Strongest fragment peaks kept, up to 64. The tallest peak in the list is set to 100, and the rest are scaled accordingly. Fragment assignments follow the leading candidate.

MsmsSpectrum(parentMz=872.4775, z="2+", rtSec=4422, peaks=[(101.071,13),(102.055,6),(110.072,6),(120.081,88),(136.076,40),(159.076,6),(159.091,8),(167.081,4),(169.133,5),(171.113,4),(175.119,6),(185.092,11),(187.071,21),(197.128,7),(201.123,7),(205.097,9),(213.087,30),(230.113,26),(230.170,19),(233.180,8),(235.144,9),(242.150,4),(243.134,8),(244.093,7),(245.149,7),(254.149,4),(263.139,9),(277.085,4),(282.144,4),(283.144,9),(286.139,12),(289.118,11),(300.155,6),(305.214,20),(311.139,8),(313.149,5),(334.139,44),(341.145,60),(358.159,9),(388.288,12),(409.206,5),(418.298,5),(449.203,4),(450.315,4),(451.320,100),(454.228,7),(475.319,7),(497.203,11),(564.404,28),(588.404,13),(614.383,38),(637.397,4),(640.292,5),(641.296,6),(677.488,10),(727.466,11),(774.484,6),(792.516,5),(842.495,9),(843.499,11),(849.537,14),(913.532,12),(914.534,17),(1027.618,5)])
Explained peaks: y1 (451.320) | y2 (564.404) | y3 (677.488) | y4 (792.516) | y5 (849.537) | b2 (187.071) | b3 (334.139) | b4 (497.203) | a2 (159.076) | internal VA (171.113) | internal YV-CO (235.144) | internal YV (263.139) | internal FY-CO (283.144) | internal VAD (286.139) | internal ADL (300.155) | internal FY (311.139) | internal YVAD (449.203) | immonium F (120.081) | immonium Y (136.076) | whole tag (305.214)
First choice: DAFYVADLGDILK(tmtpro)
ID confidence: 99%
Also possible: none found
PTMs: a TMTpro tag on K13
Elemental formula: C75[13C]7H127N15[15N]2O24
Intensity explained: 49%
Backbone bonds with an ion: 8 of 12
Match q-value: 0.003
Protein: Ornithine decarboxylase (ODC1, P11926)
Taxon: Homo sapiens
Observed mass: 1742.940 Da
Stretches of unproven order: D1-A2, V5-L8

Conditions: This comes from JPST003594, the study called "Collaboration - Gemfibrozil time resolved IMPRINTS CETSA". In terms of species, the sample is from Homo sapiens. Recorded for this sample: strain: PC3; fraction: 7. Digestion protease: trypsin. Mass spectrometer Q Exactive, fragmentation HCD.